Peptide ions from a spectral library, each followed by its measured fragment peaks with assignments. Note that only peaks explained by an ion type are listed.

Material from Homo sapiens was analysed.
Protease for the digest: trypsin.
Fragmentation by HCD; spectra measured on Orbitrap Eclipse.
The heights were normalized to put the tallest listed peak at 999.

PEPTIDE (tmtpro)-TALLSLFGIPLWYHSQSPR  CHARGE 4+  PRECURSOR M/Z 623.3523
110.071[109][H immonium]  120.081[456][F immonium]
136.076[35][Y immonium]  159.091[255][W immonium]
173.128[124][int LS-CO]  175.119[70][y1]
183.113[59][int LS-H2O]  183.149[355][int IP-CO]
201.123[70][int LS]  205.097[37][int FG]
211.144[238][int IP]  233.165[34][int LF-CO]
255.145[76][y2-NH3]  261.160[42][int LF]
268.165[34][int GIP]  272.172[65][y2]
300.170[45][int LW]  301.130[59][int YH]
305.215[53][whole tag]  318.181[63][int LFG]
359.204[62][y3]  397.223[164][int PLW]
406.263[136][b1]  440.188[47][int HSQS]
449.305[62][a2]  459.288[67][b2-H2O]
477.300[740][b2]  487.208[40][int WYH]
487.262[70][y4]  522.238[61][y8-NH3(2+)]
530.751[115][y8(2+)]  560.286[46][int PLWY]
562.389[109][a3]  574.294[293][y5]
590.384[999][b3]  635.820[166][y10(2+)]
675.473[38][a4]  703.468[283][b4]
711.353[449][y6]  762.506[41][a5]
772.489[492][b5-H2O]  790.499[277][b5]
874.416[457][y7]  885.574[71][b6-H2O]
1060.495[377][y8]  1173.580[129][y9]
1270.631[246][y10]  1271.634[341][y10 isotope]
Estimated probability: 99%

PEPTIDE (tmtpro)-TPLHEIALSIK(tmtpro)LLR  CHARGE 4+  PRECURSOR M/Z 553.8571
110.071[982][H immonium]  175.119[149][y1]
239.114[76][int HE-CO]  249.098[51][int HE-H2O]
267.109[155][int HE]  288.203[28][y2]
305.215[65][whole tag]  362.182[47][int LHE-H2O]
377.233[245][b4(2+)]  378.267[46][a1]
380.193[46][int LHE]  401.287[28][y3]
406.262[663][b1]  441.754[267][b5(2+)]
498.296[44][b6(2+)]  517.356[30][y6(2+)]
517.858[32][y6(2+) isotope]  533.815[47][b7(2+)]
573.898[38][y7(2+)]  574.399[50][y7(2+) isotope]
588.405[314][a3]  609.417[107][y8(2+)]
609.919[123][y8(2+) isotope]  616.399[999][b3]
633.426[38][int SIK(tmtpro)]  665.959[137][y9(2+)]
666.461[157][y9(2+) isotope]  730.480[110][y10(2+)]
730.982[174][y10(2+) isotope]  746.509[35][int LSIK(tmtpro)]
799.009[30][y11(2+)]  799.511[52][y11(2+) isotope]
1033.705[52][y6]  1217.826[53][y8]
Estimated probability: 99%

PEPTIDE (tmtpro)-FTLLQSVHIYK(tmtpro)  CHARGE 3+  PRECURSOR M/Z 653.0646
110.071[761][H immonium]  120.081[170][F immonium]
136.075[75][Y immonium]  223.155[260][int HI-CO]
242.150[68][int LQ]  251.150[141][int HI]
305.214[202][whole tag]  324.166[68][int SVH]
424.288[74][a1]  432.766[61][y4(2+)]
451.320[817][y1]  452.283[225][b1]
535.319[79][b2-H2O]  553.330[462][b2]
614.383[982][y2]  615.862[74][b8(2+)]
638.419[111][a3]  648.403[126][b3-H2O]
666.414[999][b3]  727.467[406][y3]
751.503[66][a4]  779.498[763][b4]
864.525[220][y4]  907.557[288][b5]
976.578[370][b6-H2O]  994.588[335][b6]
1050.626[62][y6]  1075.645[230][b7-H2O]
1093.656[132][b7]
Estimated probability: 99%